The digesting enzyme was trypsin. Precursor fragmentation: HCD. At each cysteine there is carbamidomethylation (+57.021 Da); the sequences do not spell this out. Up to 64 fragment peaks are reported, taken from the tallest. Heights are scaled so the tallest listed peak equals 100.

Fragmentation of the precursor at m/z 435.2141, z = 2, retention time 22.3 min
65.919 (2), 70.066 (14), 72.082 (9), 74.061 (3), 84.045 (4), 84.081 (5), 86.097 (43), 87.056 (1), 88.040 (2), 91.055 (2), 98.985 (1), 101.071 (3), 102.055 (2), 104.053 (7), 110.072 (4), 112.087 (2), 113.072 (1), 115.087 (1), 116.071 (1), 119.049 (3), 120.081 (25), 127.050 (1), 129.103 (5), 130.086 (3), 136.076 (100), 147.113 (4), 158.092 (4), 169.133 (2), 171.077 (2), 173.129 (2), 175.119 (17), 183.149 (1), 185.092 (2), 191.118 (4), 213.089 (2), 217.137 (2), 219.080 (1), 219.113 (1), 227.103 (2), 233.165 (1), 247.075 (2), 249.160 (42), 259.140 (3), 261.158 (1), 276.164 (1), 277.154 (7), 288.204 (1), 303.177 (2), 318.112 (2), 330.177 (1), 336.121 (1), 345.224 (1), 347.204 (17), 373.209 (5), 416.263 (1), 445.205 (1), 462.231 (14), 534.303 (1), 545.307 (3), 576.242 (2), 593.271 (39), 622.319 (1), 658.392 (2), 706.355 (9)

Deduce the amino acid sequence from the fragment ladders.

The precursor ion (m/z 435.2141, charge 2+) has a neutral mass of 868.414 Da.

We read the y series from the C-terminus, starting from water plus a proton (19.018):
y1 175.119: +156.101 = R
y2 276.164: +101.045 = T
y3 347.204: +71.040 = A
y4 462.231: +115.027 = D
y5 593.271: +131.040 = M
y6 706.355: +113.084 = L/I
Gap between the last y ion and the whole peptide (MH+): 163.07 = Y

The spectrum matches YLMDATR, whose calculated mass is 868.411 Da. Caveat: nothing in these steps tells L from I.

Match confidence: 99%
Fragment matches:
- T immonium, 74.061
- L/I immonium, 86.097
- D immonium, 88.040
- M immonium, 104.053
- R-NH3 immonium, 112.087
- Y immonium, 136.076
- y1-NH3, 158.092
- y1, 175.119
- internal MD-CO, 219.080
- internal MD, 247.075
- a2, 249.160
- y2, 276.164
- b2, 277.154
- internal MDA, 318.112
- y3-NH3, 330.177
- y3, 347.204
- y4-NH3, 445.205
- y4, 462.231
- y5, 593.271
- y6, 706.355